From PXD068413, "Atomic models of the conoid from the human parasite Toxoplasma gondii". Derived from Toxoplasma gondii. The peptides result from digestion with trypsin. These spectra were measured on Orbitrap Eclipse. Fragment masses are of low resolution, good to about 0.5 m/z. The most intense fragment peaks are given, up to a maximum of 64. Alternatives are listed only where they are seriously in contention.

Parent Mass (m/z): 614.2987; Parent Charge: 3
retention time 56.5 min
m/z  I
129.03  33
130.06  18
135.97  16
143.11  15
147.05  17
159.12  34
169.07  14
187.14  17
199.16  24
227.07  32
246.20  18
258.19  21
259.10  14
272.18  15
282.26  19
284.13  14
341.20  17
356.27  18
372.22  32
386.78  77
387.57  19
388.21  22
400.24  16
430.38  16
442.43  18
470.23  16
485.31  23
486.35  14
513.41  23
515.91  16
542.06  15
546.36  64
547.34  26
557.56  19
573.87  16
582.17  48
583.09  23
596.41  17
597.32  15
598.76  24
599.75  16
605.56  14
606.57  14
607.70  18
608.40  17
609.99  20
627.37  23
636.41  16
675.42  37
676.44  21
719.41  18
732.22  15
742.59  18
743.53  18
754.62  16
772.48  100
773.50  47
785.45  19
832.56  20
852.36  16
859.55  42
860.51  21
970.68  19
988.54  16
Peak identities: [(143.11, "b2"), (159.12, "Imm-W"), (372.22, "a4"), (386.78, "y8^2"), (388.21, "y4"), (400.24, "b4"), (430.38, "y9^2"), (485.31, "a5"), (513.41, "b5"), (546.36, "y6"), (547.34, "y6 M+1"), (627.37, "b7"), (636.41, "y13^2"), (675.42, "y7"), (676.44, "y7 M+1"), (772.48, "y8"), (773.50, "y8 M+1"), (859.55, "y9"), (860.51, "y9 M+1"), (988.54, "y10")]
ID: AAAWLGGPEESPEGTGVGR
Confidence: firm
Alternative assignments: none in contention
Modified residues: none | Calculated mass: 1839.8751 Da | Precursor error: -0.5 ppm | Matched intensity: 45% | Bond coverage: 11 of 18 | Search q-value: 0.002 | Species: Toxoplasma gondii | Neutral mass: 1839.874 Da | Stretches of unproven order: A3-W4, P8-E9, G14-T15, G16-R19